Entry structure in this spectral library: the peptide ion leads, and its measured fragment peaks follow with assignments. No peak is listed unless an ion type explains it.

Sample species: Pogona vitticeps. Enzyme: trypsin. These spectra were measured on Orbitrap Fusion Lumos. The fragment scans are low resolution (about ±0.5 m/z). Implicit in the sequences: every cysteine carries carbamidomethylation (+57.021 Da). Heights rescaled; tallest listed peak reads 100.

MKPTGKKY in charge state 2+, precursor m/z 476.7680
693.40 / 100.0 [y6]
347.47 / 17.2 [y6^2]
260.20 / 9.0 [b2]
495.24 / 7.3 [y4]
675.41 / 7.1 [y6-H2O]
596.38 / 5.7 [y5]
821.51 / 3.5 [y7]
578.40 / 3.4 [y5-H2O]
310.25 / 3.3 [y2]
243.15 / 3.3 [b2-NH3]
438.35 / 2.4 [y3]
Assignment confidence: high

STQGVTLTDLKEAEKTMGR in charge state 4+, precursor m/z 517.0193
690.13 / 100.0 [y12^2]
797.14 / 64.7 [y14^2]
532.00 / 50.3 [y14^3]
583.93 / 38.8 [y16^3]
639.55 / 36.3 [y11^2]
746.58 / 36.3 [y13^2]
581.85 / 26.1 [y10^2]
525.45 / 22.2 [y9^2]
464.31 / 19.2 [y4]
921.45 / 13.4 [y8]
875.14 / 13.2 [y16^2]
189.14 / 12.9 [b2]
792.43 / 11.1 [y7]
846.69 / 10.9 [y15^2]
161.15 / 10.4 [a2]
473.34 / 10.2 [b5]
Assignment confidence: high